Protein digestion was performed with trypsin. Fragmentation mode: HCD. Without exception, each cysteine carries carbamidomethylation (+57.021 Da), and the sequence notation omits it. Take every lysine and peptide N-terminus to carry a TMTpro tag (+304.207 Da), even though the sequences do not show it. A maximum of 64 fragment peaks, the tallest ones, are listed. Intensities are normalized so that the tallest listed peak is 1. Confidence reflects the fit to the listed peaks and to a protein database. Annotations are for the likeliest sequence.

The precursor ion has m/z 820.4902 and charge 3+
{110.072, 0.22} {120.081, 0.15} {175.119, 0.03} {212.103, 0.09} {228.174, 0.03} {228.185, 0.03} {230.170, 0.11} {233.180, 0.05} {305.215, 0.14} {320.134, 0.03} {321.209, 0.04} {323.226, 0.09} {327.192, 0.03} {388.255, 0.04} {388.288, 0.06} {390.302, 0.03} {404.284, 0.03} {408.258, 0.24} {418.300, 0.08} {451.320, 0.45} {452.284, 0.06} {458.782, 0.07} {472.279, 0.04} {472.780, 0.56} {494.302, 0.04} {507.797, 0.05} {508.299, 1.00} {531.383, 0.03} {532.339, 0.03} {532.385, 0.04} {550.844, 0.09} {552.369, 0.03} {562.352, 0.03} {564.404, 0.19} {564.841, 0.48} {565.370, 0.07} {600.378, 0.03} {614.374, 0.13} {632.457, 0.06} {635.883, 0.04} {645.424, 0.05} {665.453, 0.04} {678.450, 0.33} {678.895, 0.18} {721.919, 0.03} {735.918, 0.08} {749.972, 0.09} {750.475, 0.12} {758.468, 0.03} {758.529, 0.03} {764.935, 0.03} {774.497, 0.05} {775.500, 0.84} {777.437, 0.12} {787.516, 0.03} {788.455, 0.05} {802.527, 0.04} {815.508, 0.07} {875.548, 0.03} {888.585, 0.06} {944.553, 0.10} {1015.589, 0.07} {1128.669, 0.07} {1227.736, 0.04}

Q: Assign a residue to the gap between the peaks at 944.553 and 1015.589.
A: The gap amounts to 71.036; the matching residue is alanine (A) at residue mass 71.037.

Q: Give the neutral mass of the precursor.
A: 2458.449 Da, found by subtracting 1.00728 from the m/z and multiplying the difference by 3.

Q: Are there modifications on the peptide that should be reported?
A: No reportable modification.

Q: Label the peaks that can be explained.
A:
m/z 110.072: imm(H)
m/z 120.081: imm(F)
m/z 212.103: internal PN
m/z 305.215: intact tag
m/z 388.255: y4++
m/z 408.258: b4++
m/z 451.320: y1
m/z 452.284: b1
m/z 472.780: b5++
m/z 508.299: b6++
m/z 564.404: y2
m/z 564.841: b7++
m/z 565.370: b2
m/z 614.374: b8++
m/z 678.450: b3
m/z 678.895: b9++
m/z 735.918: b10++
m/z 775.500: y4
m/z 777.437: b11-H2O++
m/z 787.516: a4
m/z 815.508: b4
m/z 888.585: y5
m/z 944.553: b5
m/z 1015.589: b6
m/z 1128.669: b7
m/z 1227.736: b8

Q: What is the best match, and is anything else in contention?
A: FILHEALVENTIPNIK - 99%